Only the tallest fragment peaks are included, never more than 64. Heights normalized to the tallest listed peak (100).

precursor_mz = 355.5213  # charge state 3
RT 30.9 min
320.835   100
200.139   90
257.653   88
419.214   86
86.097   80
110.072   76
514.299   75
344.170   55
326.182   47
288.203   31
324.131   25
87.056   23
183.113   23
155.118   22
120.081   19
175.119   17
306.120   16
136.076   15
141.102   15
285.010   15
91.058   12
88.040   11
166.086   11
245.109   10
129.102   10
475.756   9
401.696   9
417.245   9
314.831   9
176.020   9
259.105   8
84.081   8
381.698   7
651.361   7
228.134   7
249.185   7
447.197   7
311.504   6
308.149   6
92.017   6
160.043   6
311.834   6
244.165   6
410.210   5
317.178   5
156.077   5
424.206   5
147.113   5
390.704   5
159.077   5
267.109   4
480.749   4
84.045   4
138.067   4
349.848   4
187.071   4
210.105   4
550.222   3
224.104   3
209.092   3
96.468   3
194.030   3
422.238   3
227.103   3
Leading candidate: NIGEHPEIR
Estimated probability: 0.99
Formula: C45H73N15O15; Theoretical neutral mass: 1063.5411 Da; Precursor error: +1.0 ppm; Bonds covered: 8 of 8; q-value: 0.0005; Species: Pristionchus pacificus
Peak labels: {"immonium E-H2O": 84.045, "immonium L/I": 86.097, "a1": 87.056, "immonium H": 110.072, "internal GE-CO": 159.077, "y1": 175.119, "internal GE": 187.071, "a2": 200.139, "internal PE-H2O": 209.092, "internal PE": 227.103, "b2": 228.134, "y4++": 257.653, "internal EH": 267.109, "y2": 288.203, "internal GEH-H2O": 306.120, "y5-H2O++": 317.178, "internal GEH": 324.131, "y5++": 326.182, "precursor-NH3+++": 349.848, "y6-H2O++": 381.698, "y6++": 390.704, "y7-H2O++": 410.210, "y3": 417.245, "y7++": 419.214, "y8++": 475.756, "y4": 514.299, "y5": 651.361}

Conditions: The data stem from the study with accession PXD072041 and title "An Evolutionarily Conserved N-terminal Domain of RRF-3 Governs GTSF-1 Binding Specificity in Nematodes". The study covers Caenorhabditis briggsae and Pristionchus pacificus. Recorded for this sample: material: whole animals (gravid adults); genotype: wild type; treatment: IgG control (rabbit IgG); time: adult; extract: immunoprecipitation. Proteolytic enzyme: trypsin. Note that the data were acquired on Q Exactive Plus with HCD fragmentation.